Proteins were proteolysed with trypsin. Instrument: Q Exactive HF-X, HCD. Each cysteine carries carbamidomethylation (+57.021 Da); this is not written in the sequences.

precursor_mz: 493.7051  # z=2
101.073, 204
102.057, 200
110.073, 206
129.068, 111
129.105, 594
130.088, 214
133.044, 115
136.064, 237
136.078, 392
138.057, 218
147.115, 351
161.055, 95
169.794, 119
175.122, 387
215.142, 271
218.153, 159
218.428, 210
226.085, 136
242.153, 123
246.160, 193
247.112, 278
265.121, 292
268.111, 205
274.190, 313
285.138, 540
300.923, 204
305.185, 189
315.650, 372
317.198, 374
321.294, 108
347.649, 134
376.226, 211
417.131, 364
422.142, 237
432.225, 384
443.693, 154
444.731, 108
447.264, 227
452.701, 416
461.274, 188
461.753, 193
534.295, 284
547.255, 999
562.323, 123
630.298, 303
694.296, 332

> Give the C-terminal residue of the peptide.
The residue is arginine (R).

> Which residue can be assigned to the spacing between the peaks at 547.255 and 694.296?
The gap equals 147.041 and corresponds to methionine (M) with oxidation, which has a residue mass of 147.035.

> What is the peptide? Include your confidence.
EYM(+15.99)DDAAR (99%)

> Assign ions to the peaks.
175.122 y1; 246.160 y2; 317.198 y3; 432.225 y4; 547.255 y5; 694.296 y6; 347.649 y6^2; 630.298 y6-64; 315.650 y6-64^2; 422.142 b3-18; 102.057 a1; 265.121 a2; 136.078 immonium Y

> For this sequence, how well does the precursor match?
The calculated m/z is 493.6978, so the error is +14.7 ppm.

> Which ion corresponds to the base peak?
The ion y5 gives the peak at m/z 547.255; it corresponds to the last 5 residues (DDAAR), charge 1+.

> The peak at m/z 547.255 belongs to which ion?
m/z 547.255 is due to y5, that is, the last 5 residues (DDAAR), charge 1+.

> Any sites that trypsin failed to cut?
None.